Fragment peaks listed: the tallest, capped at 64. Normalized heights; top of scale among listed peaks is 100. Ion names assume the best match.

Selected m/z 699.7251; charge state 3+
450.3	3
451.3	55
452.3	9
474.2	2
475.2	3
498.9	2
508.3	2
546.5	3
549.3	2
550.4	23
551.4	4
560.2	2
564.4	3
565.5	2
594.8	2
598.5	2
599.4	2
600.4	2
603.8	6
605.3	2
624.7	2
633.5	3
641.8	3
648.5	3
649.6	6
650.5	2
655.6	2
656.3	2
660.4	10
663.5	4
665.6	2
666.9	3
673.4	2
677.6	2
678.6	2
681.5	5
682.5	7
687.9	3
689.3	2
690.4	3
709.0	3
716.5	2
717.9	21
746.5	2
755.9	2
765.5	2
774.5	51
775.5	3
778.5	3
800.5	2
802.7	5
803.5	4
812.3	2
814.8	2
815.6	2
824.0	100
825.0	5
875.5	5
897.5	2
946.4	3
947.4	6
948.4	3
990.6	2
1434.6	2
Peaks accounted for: 824.0 b12 2+ | 451.3 y1 | 774.5 b11 2+ | 550.4 y2 | 717.9 b10 2+ | 660.4 b9 2+ | 452.3 y1 iso1 | 603.8 b8 2+ | 875.5 b5 | 551.4 y2 iso1 | 663.5 y3 | 778.5 y4 | 633.5 b3 | 605.3 a3 | 990.6 b6
Likeliest peptide: [TMTpro]-QAEEIDTDLDLVK[TMTpro]
Estimated probability: 99%
Modifications: a TMTpro tag on the N-terminus and a TMTpro tag on K13 | Error: +1.7 ppm | Bonds covered: 8 of 12 | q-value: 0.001 | Protein's organism: Homo sapiens | Cleavage: one end was not made by the enzyme | Order taken from the database: Q1-E3, E4-I5, T7-D8

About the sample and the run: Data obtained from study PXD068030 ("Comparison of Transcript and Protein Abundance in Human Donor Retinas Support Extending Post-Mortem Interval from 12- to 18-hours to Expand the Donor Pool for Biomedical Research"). In terms of species, the sample is from Homo sapiens. Conditions of this sample: material: retina (macular punch inferior to fovea); mixed in multiplex: post-mortem interval 12 h and 18 h, 7 donors; fraction: high pH fraction 20% acetonitrile. The protease here was trypsin. Instrument and fragmentation method: Orbitrap Eclipse, CID. MS2 resolution: low (0.5 m/z tolerance).